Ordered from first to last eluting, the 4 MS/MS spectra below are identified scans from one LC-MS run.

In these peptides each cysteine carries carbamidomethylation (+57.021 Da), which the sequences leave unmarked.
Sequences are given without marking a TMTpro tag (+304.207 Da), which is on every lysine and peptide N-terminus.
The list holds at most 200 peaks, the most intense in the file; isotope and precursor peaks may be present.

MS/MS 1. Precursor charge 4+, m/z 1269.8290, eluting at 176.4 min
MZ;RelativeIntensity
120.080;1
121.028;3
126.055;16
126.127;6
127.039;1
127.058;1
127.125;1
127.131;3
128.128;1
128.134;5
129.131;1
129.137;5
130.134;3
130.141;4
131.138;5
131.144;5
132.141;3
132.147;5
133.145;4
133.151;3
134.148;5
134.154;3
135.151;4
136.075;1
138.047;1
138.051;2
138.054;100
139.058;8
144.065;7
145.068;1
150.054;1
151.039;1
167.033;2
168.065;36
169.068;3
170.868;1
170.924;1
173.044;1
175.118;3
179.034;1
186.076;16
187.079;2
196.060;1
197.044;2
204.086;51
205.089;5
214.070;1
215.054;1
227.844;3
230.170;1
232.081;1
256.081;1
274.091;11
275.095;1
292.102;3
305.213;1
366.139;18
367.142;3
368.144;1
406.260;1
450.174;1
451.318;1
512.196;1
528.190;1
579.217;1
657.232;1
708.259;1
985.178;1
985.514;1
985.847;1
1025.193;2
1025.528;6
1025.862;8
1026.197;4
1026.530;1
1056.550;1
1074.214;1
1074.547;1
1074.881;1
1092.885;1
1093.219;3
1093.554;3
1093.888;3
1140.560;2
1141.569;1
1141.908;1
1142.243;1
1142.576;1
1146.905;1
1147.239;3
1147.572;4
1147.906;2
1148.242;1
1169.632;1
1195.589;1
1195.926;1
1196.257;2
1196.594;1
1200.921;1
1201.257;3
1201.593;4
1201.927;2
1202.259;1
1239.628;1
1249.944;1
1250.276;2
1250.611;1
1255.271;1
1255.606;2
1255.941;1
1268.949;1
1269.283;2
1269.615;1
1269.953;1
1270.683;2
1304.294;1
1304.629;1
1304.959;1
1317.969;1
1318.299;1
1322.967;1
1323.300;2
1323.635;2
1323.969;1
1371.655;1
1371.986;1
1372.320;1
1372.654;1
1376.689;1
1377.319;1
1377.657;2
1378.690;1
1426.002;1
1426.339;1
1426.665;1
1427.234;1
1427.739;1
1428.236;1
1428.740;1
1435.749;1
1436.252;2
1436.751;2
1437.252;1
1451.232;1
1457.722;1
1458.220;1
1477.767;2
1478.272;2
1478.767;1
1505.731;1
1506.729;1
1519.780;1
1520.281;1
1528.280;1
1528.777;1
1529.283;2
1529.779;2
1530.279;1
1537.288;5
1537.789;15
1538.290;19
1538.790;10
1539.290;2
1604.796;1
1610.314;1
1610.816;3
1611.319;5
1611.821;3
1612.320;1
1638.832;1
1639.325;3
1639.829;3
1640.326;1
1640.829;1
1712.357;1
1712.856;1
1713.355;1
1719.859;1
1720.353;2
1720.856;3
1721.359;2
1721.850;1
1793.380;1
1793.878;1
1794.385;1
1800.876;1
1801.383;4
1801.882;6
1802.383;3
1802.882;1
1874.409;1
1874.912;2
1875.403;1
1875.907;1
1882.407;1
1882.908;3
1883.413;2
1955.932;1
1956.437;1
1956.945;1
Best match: TN[Glycan:HexNAc4Hex5NeuAc2]STFVQALVEHVKEECDR via the M+1 peak (prob. 90%)
PTMs: an N-glycan of composition HexNAc4Hex5NeuAc2 on N2; Monoisotopic mass: 5074.2614 Da; Organism: Homo sapiens; Residues whose order the peaks leave open: T1-V10, H12-V13, E15-D18
Identified fragments: 175.118 (y1+), 708.259 (y5+), 1140.560 (y6+), 1376.689 (y8+), 1505.731 (y9+), 138.054 (oxonium HexNAc fragment), 144.065 (oxonium HexNAc fragment), 168.065 (oxonium HexNAc-2H2O), 186.076 (oxonium HexNAc-H2O), 204.086 (oxonium HexNAc), 274.091 (oxonium NeuAc-H2O), 292.102 (oxonium NeuAc), 366.139 (oxonium HexHexNAc), 528.190 (oxonium Hex2HexNAc), 1025.193 (Y1+++), 1435.749 (Y0++), 1537.288 (Y1++), 1719.859 (Y3++), 1800.876 (Y4++), 305.213 (intact tag), 126.127 (reporter), 127.125 (reporter), 127.131 (reporter), 128.128 (reporter), 128.134 (reporter), 129.131 (reporter), 129.137 (reporter), 130.134 (reporter), 130.141 (reporter), 131.138 (reporter), 131.144 (reporter), 132.141 (reporter), 132.147 (reporter), 133.145 (reporter), 133.151 (reporter), 134.148 (reporter), 134.154 (reporter), 135.151 (reporter), 139.058 (oxonium HexNAc fragment iso1), 145.068 (oxonium HexNAc fragment iso1), 169.068 (oxonium HexNAc-2H2O iso1), 187.079 (oxonium HexNAc-H2O iso1), 205.089 (oxonium HexNAc iso1), 275.095 (oxonium NeuAc-H2O iso1), 367.142 (oxonium HexHexNAc iso1), 368.144 (oxonium HexHexNAc iso2), 1025.528 (Y1+++ iso1), 1025.862 (Y1+++ iso2), 1026.197 (Y1+++ iso3), 1141.569 (y6+ iso1), 1142.576 (y6+ iso2), 1436.252 (Y0++ iso1), 1436.751 (Y0++ iso2), 1437.252 (Y0++ iso3), 1506.729 (y9+ iso1), 1537.789 (Y1++ iso1), 1538.290 (Y1++ iso2), 1538.790 (Y1++ iso3), 1720.353 (Y3++ iso1), 1720.856 (Y3++ iso2), 1721.359 (Y3++ iso3), 1801.383 (Y4++ iso1), 1801.882 (Y4++ iso2), 1802.383 (Y4++ iso3)

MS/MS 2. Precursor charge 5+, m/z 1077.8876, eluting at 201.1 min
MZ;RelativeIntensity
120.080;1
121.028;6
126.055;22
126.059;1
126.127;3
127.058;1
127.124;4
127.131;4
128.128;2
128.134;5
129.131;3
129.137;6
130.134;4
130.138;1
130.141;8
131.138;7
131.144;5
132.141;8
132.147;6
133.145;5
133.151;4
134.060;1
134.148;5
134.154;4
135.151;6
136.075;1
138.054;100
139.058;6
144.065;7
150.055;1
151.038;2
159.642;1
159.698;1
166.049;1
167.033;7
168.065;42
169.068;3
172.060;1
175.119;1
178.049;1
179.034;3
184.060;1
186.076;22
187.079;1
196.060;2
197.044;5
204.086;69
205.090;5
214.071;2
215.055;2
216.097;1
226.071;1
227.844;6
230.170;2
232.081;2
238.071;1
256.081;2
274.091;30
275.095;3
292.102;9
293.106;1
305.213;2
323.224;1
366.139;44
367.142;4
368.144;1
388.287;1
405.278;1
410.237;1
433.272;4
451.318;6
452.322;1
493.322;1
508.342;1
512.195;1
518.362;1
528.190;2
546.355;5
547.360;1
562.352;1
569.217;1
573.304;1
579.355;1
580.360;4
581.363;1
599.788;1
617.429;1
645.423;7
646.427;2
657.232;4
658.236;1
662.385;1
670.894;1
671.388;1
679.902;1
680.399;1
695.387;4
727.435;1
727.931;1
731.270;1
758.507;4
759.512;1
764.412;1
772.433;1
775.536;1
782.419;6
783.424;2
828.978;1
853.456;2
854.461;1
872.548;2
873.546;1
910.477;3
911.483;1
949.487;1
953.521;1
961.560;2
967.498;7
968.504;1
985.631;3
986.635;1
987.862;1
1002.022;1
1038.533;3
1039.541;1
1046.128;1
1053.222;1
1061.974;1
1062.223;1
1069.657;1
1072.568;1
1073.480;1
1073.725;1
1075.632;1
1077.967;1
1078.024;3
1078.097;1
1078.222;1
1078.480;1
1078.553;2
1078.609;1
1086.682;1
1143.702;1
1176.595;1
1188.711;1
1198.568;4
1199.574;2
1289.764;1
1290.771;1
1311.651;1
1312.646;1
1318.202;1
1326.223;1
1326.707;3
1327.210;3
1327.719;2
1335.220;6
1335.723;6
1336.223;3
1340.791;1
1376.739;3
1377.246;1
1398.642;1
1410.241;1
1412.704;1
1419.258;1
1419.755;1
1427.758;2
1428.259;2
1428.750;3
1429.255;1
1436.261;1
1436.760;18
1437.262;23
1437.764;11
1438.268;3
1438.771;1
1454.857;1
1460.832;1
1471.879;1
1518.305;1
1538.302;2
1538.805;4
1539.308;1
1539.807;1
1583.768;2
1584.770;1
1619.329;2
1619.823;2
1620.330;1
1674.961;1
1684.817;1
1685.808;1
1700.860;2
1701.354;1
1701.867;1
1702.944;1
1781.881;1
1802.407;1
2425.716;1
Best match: QLVLNLTGNTLCAGGASDEK, glycosylated (about 2716 Da of glycan, composition uncertain) (prob. 90%)
Identified fragments: 451.318 (y1+), 580.360 (y2+), 695.387 (y3+), 782.419 (y4+), 853.456 (y5+), 910.477 (y6+), 967.498 (y7+), 1038.533 (y8+), 1198.568 (y9+), 599.788 (y9++), 1311.651 (y10+), 1412.704 (y11+), 1583.768 (y13+), 1684.817 (y14+), 433.272 (b1+), 546.355 (b2+), 645.423 (b3+), 758.507 (b4+), 872.548 (b5+), 985.631 (b6+), 562.352 (y2-H2O+), 764.412 (y4-H2O+), 138.054 (oxonium HexNAc fragment), 144.065 (oxonium HexNAc fragment), 168.065 (oxonium HexNAc-2H2O), 186.076 (oxonium HexNAc-H2O), 204.086 (oxonium HexNAc), 274.091 (oxonium NeuAc-H2O), 292.102 (oxonium NeuAc), 366.139 (oxonium HexHexNAc), 528.190 (oxonium Hex2HexNAc), 657.232 (oxonium HexHexNAcNeuAc), 1335.220 (Y0++), 1436.760 (Y1++), 1538.302 (Y2++), 1619.329 (Y3++), 216.097 (internal NT), 305.213 (intact tag), 126.127 (reporter), 127.124 (reporter), 127.131 (reporter), 128.128 (reporter), 128.134 (reporter), 129.131 (reporter), 129.137 (reporter), 130.134 (reporter), 130.138 (reporter), 130.141 (reporter), 131.138 (reporter), 131.144 (reporter), 132.141 (reporter), 132.147 (reporter), 133.145 (reporter), 133.151 (reporter), 134.148 (reporter), 134.154 (reporter), 135.151 (reporter), 139.058 (oxonium HexNAc fragment iso1), 169.068 (oxonium HexNAc-2H2O iso1), 187.079 (oxonium HexNAc-H2O iso1), 205.090 (oxonium HexNAc iso1), 275.095 (oxonium NeuAc-H2O iso1), 293.106 (oxonium NeuAc iso1), 367.142 (oxonium HexHexNAc iso1), 368.144 (oxonium HexHexNAc iso2), 452.322 (y1+ iso1), 547.360 (b2+ iso1), 581.363 (y2+ iso1), 646.427 (b3+ iso1), 658.236 (oxonium HexHexNAcNeuAc iso1), 759.512 (b4+ iso1), 783.424 (y4+ iso1), 854.461 (y5+ iso1), 873.546 (b5+ iso1), 911.483 (y6+ iso1), 968.504 (y7+ iso1), 986.635 (b6+ iso1), 1039.541 (y8+ iso1), 1199.574 (y9+ iso1), 1312.646 (y10+ iso1), 1335.723 (Y0++ iso1), 1336.223 (Y0++ iso2), 1437.262 (Y1++ iso1), 1437.764 (Y1++ iso2), 1438.268 (Y1++ iso3), 1538.805 (Y2++ iso1), 1539.308 (Y2++ iso2), 1539.807 (Y2++ iso3), 1584.770 (y13+ iso1), 1619.823 (Y3++ iso1), 1620.330 (Y3++ iso2), 1685.808 (y14+ iso1)

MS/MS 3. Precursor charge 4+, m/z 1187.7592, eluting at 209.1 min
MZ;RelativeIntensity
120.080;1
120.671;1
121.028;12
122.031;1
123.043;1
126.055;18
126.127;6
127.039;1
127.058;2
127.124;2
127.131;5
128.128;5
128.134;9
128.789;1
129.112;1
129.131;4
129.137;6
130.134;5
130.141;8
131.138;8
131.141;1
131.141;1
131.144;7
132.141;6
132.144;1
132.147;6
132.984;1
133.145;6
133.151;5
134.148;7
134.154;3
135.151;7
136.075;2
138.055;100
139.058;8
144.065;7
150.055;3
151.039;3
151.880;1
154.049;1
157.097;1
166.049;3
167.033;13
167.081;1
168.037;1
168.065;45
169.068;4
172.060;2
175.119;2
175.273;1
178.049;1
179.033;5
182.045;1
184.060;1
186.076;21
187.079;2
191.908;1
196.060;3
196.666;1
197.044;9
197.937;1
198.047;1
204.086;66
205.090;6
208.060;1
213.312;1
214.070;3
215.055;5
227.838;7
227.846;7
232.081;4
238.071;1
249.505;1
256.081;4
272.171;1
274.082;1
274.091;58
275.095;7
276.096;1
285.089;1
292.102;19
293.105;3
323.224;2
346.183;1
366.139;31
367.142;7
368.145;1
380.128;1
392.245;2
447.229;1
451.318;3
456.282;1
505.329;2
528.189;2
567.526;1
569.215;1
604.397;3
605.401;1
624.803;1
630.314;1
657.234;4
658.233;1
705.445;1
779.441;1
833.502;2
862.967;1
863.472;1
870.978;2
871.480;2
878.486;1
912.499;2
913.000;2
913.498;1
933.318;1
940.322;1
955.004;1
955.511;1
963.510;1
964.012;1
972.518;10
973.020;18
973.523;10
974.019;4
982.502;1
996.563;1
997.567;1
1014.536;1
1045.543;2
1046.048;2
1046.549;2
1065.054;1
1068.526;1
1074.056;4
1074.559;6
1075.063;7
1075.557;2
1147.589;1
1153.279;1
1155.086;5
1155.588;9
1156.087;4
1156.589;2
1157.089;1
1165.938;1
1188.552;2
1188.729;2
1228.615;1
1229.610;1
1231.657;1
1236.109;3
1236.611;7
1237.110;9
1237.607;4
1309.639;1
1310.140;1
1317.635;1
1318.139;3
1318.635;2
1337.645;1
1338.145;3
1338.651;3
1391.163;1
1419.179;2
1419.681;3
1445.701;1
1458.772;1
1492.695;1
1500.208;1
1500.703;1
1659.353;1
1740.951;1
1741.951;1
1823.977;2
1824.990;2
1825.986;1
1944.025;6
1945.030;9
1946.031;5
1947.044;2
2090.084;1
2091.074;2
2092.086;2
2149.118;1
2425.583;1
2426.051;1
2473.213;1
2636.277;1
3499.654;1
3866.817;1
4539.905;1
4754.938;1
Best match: SLVTQYLN[Glycan:HexNAc5Hex6Fuc1NeuAc3]ATGNR (prob. 90%)
PTMs: an N-glycan of composition HexNAc5Hex6Fuc1NeuAc3 on N8; Monoisotopic mass: 4747.0071 Da; Precursor mass error: +0.1 ppm; Organism: Homo sapiens; Residues whose order the peaks leave open: T4-Q5, L7-A9, G11-N12
Identified fragments: 175.119 (y1+), 346.183 (y3+), 447.229 (y4+), 392.245 (b1+), 505.329 (b2+), 604.397 (b3+), 833.502 (b5+), 996.563 (b6+), 138.055 (oxonium HexNAc fragment), 144.065 (oxonium HexNAc fragment), 168.065 (oxonium HexNAc-2H2O), 186.076 (oxonium HexNAc-H2O), 204.086 (oxonium HexNAc), 274.091 (oxonium NeuAc-H2O), 292.102 (oxonium NeuAc), 366.139 (oxonium HexHexNAc), 528.189 (oxonium Hex2HexNAc), 657.234 (oxonium HexHexNAcNeuAc), 870.978 (Y0++), 972.518 (Y1++), 1045.543 (Y1+Fuc++), 1074.056 (Y2++), 1155.086 (Y3++), 1236.109 (Y4++), 1740.951 (Y0+), 1944.025 (Y1+), 2090.084 (Y1+Fuc+), 129.112 (imm(R)), 136.075 (imm(Y)), 126.127 (reporter), 127.124 (reporter), 127.131 (reporter), 128.128 (reporter), 128.134 (reporter), 129.131 (reporter), 129.137 (reporter), 130.134 (reporter), 130.141 (reporter), 131.138 (reporter), 131.141 (reporter), 131.141 (reporter), 131.144 (reporter), 132.141 (reporter), 132.144 (reporter), 132.147 (reporter), 133.145 (reporter), 133.151 (reporter), 134.148 (reporter), 134.154 (reporter), 135.151 (reporter), 139.058 (oxonium HexNAc fragment iso1), 169.068 (oxonium HexNAc-2H2O iso1), 187.079 (oxonium HexNAc-H2O iso1), 205.090 (oxonium HexNAc iso1), 275.095 (oxonium NeuAc-H2O iso1), 276.096 (oxonium NeuAc-H2O iso2), 293.105 (oxonium NeuAc iso1), 367.142 (oxonium HexHexNAc iso1), 368.145 (oxonium HexHexNAc iso2), 605.401 (b3+ iso1), 658.233 (oxonium HexHexNAcNeuAc iso1), 871.480 (Y0++ iso1), 973.020 (Y1++ iso1), 973.523 (Y1++ iso2), 974.019 (Y1++ iso3), 997.567 (b6+ iso1), 1046.048 (Y1+Fuc++ iso1), 1046.549 (Y1+Fuc++ iso2), 1074.559 (Y2++ iso1), 1075.063 (Y2++ iso2), 1075.557 (Y2++ iso3), 1155.588 (Y3++ iso1), 1156.087 (Y3++ iso2), 1156.589 (Y3++ iso3), 1236.611 (Y4++ iso1), 1237.110 (Y4++ iso2), 1237.607 (Y4++ iso3), 1741.951 (Y0+ iso1), 1945.030 (Y1+ iso1), 1946.031 (Y1+ iso2), 1947.044 (Y1+ iso3), 2091.074 (Y1+Fuc+ iso1), 2092.086 (Y1+Fuc+ iso2)

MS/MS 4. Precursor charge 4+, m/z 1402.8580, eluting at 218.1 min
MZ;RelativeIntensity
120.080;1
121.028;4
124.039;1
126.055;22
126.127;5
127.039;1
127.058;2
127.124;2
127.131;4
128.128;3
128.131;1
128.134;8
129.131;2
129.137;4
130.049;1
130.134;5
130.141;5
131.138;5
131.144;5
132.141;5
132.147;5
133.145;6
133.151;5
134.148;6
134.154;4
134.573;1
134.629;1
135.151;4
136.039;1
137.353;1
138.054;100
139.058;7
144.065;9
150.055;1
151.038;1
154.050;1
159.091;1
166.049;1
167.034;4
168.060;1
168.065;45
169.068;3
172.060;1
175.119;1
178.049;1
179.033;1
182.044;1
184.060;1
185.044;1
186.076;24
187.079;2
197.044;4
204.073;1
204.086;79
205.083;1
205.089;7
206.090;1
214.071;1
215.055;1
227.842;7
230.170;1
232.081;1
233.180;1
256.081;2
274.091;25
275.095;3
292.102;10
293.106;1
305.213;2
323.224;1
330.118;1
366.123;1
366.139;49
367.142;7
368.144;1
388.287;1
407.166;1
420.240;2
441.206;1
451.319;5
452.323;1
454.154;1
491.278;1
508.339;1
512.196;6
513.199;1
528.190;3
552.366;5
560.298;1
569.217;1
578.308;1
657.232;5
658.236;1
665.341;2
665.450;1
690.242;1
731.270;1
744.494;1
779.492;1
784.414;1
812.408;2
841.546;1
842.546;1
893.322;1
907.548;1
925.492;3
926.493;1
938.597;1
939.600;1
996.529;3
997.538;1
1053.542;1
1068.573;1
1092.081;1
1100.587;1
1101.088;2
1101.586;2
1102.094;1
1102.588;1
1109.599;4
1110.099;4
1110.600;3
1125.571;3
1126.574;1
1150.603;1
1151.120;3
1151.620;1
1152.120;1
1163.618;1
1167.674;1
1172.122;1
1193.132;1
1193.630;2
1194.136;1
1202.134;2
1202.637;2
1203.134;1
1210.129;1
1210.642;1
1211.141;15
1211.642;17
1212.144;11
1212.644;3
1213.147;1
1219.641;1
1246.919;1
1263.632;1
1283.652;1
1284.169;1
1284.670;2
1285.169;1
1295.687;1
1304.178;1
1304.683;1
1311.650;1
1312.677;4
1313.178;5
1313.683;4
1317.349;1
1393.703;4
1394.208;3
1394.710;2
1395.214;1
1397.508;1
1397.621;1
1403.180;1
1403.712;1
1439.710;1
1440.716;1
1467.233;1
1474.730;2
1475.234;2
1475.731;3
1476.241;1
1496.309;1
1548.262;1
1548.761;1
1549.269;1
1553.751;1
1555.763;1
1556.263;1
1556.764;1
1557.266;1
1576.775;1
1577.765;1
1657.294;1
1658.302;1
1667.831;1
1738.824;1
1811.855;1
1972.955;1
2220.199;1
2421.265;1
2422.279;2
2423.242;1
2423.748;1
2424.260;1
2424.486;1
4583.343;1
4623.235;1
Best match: DASSFLAEWQNITK with an N-glycan of about 3389 Da, composition not settled, taking the precursor as the M+1 isotope peak (prob. 90%)
Identified fragments: 451.319 (y1+), 552.366 (y2+), 665.450 (y3+), 779.492 (y4+), 420.240 (b1+), 665.341 (b4+), 812.408 (b5+), 925.492 (b6+), 996.529 (b7+), 1125.571 (b8+), 784.414 (a5+), 138.054 (oxonium HexNAc fragment), 144.065 (oxonium HexNAc fragment), 168.065 (oxonium HexNAc-2H2O), 186.076 (oxonium HexNAc-H2O), 204.086 (oxonium HexNAc), 274.091 (oxonium NeuAc-H2O), 292.102 (oxonium NeuAc), 366.139 (oxonium HexHexNAc), 512.196 (oxonium HexHexNAcFuc), 528.190 (oxonium Hex2HexNAc), 657.232 (oxonium HexHexNAcNeuAc), 1109.599 (Y0++), 1211.141 (Y1++), 1312.677 (Y2++), 1393.703 (Y3++), 1474.730 (Y4++), 2421.265 (Y1+), 120.080 (imm(F)), 305.213 (intact tag), 126.127 (reporter), 127.124 (reporter), 127.131 (reporter), 128.128 (reporter), 128.131 (reporter), 128.134 (reporter), 129.131 (reporter), 129.137 (reporter), 130.134 (reporter), 130.141 (reporter), 131.138 (reporter), 131.144 (reporter), 132.141 (reporter), 132.147 (reporter), 133.145 (reporter), 133.151 (reporter), 134.148 (reporter), 134.154 (reporter), 135.151 (reporter), 139.058 (oxonium HexNAc fragment iso1), 169.068 (oxonium HexNAc-2H2O iso1), 187.079 (oxonium HexNAc-H2O iso1), 205.089 (oxonium HexNAc iso1), 275.095 (oxonium NeuAc-H2O iso1), 293.106 (oxonium NeuAc iso1), 367.142 (oxonium HexHexNAc iso1), 368.144 (oxonium HexHexNAc iso2), 452.323 (y1+ iso1), 513.199 (oxonium HexHexNAcFuc iso1), 658.236 (oxonium HexHexNAcNeuAc iso1), 926.493 (b6+ iso1), 997.538 (b7+ iso1), 1110.099 (Y0++ iso1), 1110.600 (Y0++ iso2), 1126.574 (b8+ iso1), 1211.642 (Y1++ iso1), 1212.144 (Y1++ iso2), 1212.644 (Y1++ iso3), 1313.178 (Y2++ iso1), 1313.683 (Y2++ iso2), 1394.208 (Y3++ iso1), 1394.710 (Y3++ iso2), 1395.214 (Y3++ iso3), 1475.234 (Y4++ iso1), 1475.731 (Y4++ iso2), 1476.241 (Y4++ iso3), 2422.279 (Y1+ iso1)

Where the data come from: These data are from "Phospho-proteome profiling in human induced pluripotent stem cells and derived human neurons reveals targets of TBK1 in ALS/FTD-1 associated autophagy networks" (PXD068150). Sampled organism(s): Homo sapiens. The study identifies TBK1 phosphorylation targets linked to ALS/FTD by comparing isogenic induced pluripotent stem cell lines with different TBK1 genotypes, both as proliferating stem cells and as induced excitatory neurons. Samples were multiplexed with TMTpro 18-plex labels and analysed by phosphoproteomics normalised to protein abundance. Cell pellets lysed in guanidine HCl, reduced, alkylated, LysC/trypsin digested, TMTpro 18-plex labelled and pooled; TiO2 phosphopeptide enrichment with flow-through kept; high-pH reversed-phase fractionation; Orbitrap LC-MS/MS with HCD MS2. The sample: method: TMTpro 18-plex, Orbitrap HCD MS2. The proteins were cleaved with trypsin. The method of fragmentation was HCD.